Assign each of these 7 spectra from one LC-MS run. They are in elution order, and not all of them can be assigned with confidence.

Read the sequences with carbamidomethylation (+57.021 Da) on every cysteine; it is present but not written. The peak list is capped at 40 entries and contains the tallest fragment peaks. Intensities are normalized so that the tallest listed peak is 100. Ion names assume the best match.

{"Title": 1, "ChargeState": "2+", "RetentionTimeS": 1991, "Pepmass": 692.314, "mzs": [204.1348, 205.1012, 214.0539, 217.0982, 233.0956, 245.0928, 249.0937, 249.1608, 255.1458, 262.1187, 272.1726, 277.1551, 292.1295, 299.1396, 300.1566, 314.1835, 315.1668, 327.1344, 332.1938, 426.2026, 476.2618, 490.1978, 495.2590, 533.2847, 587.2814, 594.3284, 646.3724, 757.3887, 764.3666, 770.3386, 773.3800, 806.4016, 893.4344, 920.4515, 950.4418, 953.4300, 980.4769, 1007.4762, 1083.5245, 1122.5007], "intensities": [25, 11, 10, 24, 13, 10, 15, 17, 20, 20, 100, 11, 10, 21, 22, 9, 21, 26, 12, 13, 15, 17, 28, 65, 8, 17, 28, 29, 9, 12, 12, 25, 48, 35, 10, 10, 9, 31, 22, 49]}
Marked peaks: -
Proposed peptide: none found

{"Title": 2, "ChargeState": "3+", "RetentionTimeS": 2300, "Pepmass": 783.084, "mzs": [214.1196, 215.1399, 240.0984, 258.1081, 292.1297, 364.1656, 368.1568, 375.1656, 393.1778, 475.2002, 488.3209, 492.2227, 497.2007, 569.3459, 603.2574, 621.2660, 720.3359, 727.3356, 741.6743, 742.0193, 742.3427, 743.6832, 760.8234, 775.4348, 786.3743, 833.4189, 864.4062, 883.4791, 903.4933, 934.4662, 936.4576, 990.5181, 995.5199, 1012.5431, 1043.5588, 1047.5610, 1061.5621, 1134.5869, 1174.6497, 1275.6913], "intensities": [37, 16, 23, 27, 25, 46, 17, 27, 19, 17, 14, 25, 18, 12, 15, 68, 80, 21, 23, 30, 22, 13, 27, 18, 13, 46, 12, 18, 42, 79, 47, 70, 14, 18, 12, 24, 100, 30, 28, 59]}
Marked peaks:
720.3359 → y6
934.4662 → y8
621.2660 → y5
364.1656 → y3
833.4189 → y7
1134.5869 → y10
492.2227 → y4
1047.5610 → y9
1012.5431 → b10
475.2002 → y4-NH3
603.2574 → y5-H2O
995.5199 → b10-NH3
569.3459 → b5
Proposed peptide: LKNNVGSVEAAQSLTLVEQCGK at M+2
Est. probability: 0.90
Calculated monoisotopic mass: 2344.2057 Da

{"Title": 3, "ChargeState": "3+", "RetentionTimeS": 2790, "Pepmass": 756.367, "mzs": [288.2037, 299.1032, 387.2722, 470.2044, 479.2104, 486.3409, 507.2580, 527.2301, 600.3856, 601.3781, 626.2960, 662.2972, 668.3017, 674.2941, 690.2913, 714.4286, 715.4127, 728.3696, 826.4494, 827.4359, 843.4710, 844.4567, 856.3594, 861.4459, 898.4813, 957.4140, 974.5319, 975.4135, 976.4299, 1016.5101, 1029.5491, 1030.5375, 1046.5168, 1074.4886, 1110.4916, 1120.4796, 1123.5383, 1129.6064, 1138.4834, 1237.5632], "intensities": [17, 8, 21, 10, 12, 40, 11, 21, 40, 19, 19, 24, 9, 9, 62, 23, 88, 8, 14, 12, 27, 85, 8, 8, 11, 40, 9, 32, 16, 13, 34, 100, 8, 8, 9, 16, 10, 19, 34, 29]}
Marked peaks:
1030.5375 → y8
715.4127 → y6
844.4567 → y7
690.2913 → b5
957.4140 → b8-H2O
600.3856 → y5
486.3409 → y4
1138.4834 → b9
1237.5632 → b10
662.2972 → a5
387.2722 → y3
527.2301 → b4
626.2960 → b5-CH4SO
1129.6064 → y9
288.2037 → y2
1120.4796 → b9-H2O
826.4494 → y7-H2O
827.4359 → y7-NH3
479.2104 → b8-H2O++
507.2580 → y8-NH3++
1110.4916 → a9
1074.4886 → b9-CH4SO
856.3594 → b7-H2O
Proposed peptide: M(ox)LEHYPSTYVWEN(deam)NVVIR
Est. probability: 0.65
Runners-up: M(ox)LEHYPSTYVWENN(deam)VVIR (0.35)
These differ only in where the modification sits.

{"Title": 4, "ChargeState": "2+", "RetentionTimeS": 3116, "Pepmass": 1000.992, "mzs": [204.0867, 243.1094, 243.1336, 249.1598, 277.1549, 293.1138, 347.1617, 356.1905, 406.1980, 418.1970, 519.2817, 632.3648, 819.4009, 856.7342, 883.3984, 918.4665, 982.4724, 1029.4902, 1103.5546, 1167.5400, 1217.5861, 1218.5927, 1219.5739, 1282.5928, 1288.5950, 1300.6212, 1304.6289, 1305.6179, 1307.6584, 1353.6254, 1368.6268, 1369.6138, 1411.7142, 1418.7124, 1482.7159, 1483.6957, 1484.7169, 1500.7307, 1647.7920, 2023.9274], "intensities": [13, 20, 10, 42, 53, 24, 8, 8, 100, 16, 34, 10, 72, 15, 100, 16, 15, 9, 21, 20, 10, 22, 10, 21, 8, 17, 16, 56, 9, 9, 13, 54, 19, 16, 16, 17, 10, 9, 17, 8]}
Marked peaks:
883.3984 → y7
406.1980 → b3
819.4009 → y7-CH4SO
1369.6138 → y12
277.1549 → b2
249.1598 → a2
519.2817 → b4
293.1138 → int. YE
1282.5928 → y11
1103.5546 → y10-CH4SO
1167.5400 → y10
918.4665 → y8-CH4SO
1482.7159 → y13
982.4724 → y8
243.1336 → int. EL
632.3648 → b5
Proposed peptide: IYELLSN(deam)GQVPSYM(ox)VDR
Est. probability: 0.98
Calculated monoisotopic mass: 1999.9561 Da

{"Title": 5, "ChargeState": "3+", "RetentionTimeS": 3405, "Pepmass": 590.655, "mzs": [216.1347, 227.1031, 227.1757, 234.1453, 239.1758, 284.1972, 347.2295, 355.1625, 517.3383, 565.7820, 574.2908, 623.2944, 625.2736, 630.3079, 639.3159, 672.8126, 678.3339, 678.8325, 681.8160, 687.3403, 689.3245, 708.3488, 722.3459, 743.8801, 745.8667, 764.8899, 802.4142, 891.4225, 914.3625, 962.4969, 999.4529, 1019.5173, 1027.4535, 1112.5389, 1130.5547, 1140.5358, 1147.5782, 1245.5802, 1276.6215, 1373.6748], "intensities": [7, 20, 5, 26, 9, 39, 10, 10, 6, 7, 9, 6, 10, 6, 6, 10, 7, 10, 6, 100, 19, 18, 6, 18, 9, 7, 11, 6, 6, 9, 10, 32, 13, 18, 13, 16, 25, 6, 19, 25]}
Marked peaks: -
Proposed peptide: no peptide assigned

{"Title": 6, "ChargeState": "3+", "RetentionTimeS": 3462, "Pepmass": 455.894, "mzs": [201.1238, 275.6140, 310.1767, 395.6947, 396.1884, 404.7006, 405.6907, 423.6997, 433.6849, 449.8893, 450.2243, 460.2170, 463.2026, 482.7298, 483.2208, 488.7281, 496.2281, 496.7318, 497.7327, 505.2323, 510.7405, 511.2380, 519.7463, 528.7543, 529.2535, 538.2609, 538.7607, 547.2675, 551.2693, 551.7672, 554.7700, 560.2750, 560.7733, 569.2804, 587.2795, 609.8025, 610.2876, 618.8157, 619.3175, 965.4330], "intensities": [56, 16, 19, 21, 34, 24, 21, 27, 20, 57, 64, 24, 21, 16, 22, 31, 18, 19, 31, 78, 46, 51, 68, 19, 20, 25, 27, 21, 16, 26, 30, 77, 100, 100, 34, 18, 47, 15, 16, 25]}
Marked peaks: -
Proposed peptide: not identified

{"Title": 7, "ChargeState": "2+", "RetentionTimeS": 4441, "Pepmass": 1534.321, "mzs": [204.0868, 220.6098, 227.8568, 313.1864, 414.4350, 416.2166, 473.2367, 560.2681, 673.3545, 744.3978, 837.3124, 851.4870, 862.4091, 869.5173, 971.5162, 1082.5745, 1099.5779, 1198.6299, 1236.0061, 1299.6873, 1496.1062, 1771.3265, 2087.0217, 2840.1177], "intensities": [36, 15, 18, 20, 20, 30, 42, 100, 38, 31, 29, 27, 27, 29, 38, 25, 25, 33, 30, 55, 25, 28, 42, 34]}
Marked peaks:
560.2681 → y6
1299.6873 → y13
473.2367 → y5
971.5162 → y10
673.3545 → y7
1198.6299 → y12
744.3978 → y8
416.2166 → y4
869.5173 → b9
851.4870 → b9-H2O
1099.5779 → y11
Proposed peptide: LLGQVSVTAIGNCVNELTVQNLAISGPN(deam)GK
Est. probability: 0.75
Runners-up: none of these (0.25)

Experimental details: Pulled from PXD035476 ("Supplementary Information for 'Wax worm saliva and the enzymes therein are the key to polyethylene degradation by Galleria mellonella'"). This one is from Galleria mellonella. Conditions of this sample: material: saliva; time: larva; medium: beeswax. Proteins were proteolysed with trypsin. The instrument in this experiment was Q Exactive HF.